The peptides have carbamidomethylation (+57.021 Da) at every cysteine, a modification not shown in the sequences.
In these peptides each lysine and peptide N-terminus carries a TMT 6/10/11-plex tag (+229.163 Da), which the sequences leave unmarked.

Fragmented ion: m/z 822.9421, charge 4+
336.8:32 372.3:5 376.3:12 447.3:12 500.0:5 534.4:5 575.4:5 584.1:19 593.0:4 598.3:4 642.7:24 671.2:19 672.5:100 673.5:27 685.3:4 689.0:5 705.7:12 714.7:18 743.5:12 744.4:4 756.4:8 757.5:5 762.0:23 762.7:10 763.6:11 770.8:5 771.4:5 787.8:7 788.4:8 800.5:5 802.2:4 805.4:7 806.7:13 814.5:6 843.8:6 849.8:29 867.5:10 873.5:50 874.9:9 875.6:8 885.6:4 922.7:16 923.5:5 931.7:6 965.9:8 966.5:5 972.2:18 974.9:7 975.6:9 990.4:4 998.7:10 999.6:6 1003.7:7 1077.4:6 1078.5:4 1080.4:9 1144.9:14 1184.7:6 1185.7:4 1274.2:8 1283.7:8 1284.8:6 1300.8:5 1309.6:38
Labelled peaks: y1+ +K = 376.3 | y2+ +A = 447.3 | y3+ +Q = 575.4 | y4+ +P = 672.5 | y4++ = 336.8 | y5+ +A = 743.5 | y5++ = 372.3 | y14++ = 874.9 | y17++ +GSL = 1003.7 | b6+ = 814.5 | b7+ +A = 885.6 | b8+ +I = 998.7 | b10+ +SV = 1184.7 | b11+ +V = 1283.7 | b20++ = 1080.4 | b21++ +E = 1144.9 | b24++ +EEA = 1309.6 | b7-H2O+ = 867.5 | b14-H2O++ = 762.0 | b15-H2O++ = 805.4 | y10++ or b12++ = 671.2 | y11++ or b13++ = 714.7 | b17-H2O++ or y15-H2O++ = 922.7 | y4+ iso1 = 673.5 | y5+ iso1 = 744.4 | b8+ iso1 = 999.6 | b10+ iso1 = 1185.7 | b11+ iso1 = 1284.8
Leading candidate: LSAQGQAISVVGSLSSM[Oxidation]SPLEEEAPQAK - 0.99
Mods: oxidation on M17 | Elemental formula: C135[13C]8H240N34[15N]2O49S | Monoisotopic mass: 3287.7325 Da | Explained intensity: 56% | Cleavages seen: 13 of 27 | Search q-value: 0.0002 | Species: Homo sapiens | Precursor neutral mass: 3287.739 Da

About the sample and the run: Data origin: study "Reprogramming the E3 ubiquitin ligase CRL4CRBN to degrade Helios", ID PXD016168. Organism(s): Homo sapiens. Recorded for this sample: run type: fraction series; strain: Jurkat; material: cells; health: T-cell acute lymphoblastic leukemia cell line; time: 4 hours; tmt channels: vehicle (DMSO) x3, ALV1 1 µM, ALV2 1 µM; fraction: 7. The sample was digested using trypsin. Spectra were acquired by CID fragmentation; the instrument was Orbitrap Fusion Lumos. Expect fragment mass errors of up to 0.5 m/z.